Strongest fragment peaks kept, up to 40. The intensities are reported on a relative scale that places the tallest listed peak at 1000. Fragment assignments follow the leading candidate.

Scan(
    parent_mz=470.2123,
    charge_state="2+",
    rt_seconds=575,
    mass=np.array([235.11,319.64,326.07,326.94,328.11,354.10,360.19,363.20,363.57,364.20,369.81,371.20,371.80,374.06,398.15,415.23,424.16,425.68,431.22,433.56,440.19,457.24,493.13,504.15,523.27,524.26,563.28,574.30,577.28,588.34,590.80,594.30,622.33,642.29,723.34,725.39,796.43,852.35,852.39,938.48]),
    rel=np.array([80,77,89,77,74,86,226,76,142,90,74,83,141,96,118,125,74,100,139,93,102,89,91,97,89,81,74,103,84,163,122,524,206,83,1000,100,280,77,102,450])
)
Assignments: b3-H2O at 328.11, y3 at 360.19, y5-NH3 at 577.28, y5 at 594.30, y6 at 723.34, y7 at 852.39
Potential peptides:
1) SEEYANAR (confidence 0.98)
Mods: none
Elemental formula: C38H58N12O16
Mass error: +0.7 ppm
Intensity explained: 34%
Bonds covered: 4 of 7
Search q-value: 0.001
Source protein: Uncharacterized protein (CCNA_00551, A0A0H3C734)
Protein positions: 2-9
Organism: Caulobacter vibrioides
Precursor neutral mass: 938.410 Da
Residues the ladder does not order: Y4-A5, N6-R8

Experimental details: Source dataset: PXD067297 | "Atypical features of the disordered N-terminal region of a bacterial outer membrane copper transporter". Source species: Caulobacter vibrioides NA1000. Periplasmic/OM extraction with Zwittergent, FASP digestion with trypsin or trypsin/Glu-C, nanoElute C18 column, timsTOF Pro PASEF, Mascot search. Cleavage enzyme: trypsin. The peptides were measured on timsTOF Pro.